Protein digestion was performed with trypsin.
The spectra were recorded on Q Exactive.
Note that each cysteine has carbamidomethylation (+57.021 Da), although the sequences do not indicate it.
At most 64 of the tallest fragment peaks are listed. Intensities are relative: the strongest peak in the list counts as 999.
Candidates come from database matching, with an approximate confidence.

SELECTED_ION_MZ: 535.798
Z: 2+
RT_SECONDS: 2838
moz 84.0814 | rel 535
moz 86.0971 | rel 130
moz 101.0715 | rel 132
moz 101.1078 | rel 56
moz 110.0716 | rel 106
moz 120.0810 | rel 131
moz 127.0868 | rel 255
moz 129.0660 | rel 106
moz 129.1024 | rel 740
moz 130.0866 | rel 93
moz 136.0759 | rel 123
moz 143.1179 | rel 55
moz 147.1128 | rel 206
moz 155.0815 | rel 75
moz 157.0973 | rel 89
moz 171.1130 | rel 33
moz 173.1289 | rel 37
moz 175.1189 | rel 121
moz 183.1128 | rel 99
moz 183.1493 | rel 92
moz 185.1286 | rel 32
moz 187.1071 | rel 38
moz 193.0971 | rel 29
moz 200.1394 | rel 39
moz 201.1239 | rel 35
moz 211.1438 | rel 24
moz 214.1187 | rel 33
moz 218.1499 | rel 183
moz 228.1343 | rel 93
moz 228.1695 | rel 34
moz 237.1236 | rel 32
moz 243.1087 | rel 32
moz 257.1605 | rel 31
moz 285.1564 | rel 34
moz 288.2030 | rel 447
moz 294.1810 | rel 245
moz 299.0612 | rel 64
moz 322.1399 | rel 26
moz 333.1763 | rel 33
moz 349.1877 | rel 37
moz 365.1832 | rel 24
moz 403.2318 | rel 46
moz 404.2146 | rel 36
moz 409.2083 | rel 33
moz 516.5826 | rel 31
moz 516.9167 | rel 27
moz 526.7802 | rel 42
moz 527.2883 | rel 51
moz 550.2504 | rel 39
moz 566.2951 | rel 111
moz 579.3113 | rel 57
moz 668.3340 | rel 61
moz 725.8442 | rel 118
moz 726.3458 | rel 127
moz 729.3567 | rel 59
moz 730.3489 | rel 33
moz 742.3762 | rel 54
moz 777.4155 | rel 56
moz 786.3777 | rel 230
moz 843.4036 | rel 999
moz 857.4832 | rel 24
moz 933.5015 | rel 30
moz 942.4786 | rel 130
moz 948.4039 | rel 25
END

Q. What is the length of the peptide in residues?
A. Residues: 9.

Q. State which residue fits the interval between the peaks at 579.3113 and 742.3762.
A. The residue mass of tyrosine (Y) is 163.0633, which matches the gap of 163.0649.

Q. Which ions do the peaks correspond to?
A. y1 +K at 147.1128, y2 +F at 294.1810, y3 +D at 409.2083, y5 +GI at 579.3113, y6 +Y at 742.3762, b2 +KV at 228.1695, b7 at 777.4155, y1-H2O at 129.1024, y1-NH3 at 130.0866, b2-NH3 at 211.1438, a1 at 101.1078, parent-NH3++ at 527.2883, Imm-K-NH3 at 84.0814, Imm-L/I at 86.0971, Imm-F at 120.0810, Imm-Y at 136.0759

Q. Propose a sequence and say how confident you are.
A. KVTYGIDFK (confidence 99%)
Probably mixed in: GAVGGYYDLR (2+), giving b2 at 129.0660, y1 at 175.1189, b3 at 228.1343, b4 at 285.1564, y2 at 288.2030, y3 at 403.2318, y4 at 566.2951, y5 at 729.3567, y6 at 786.3777, y7 at 843.4036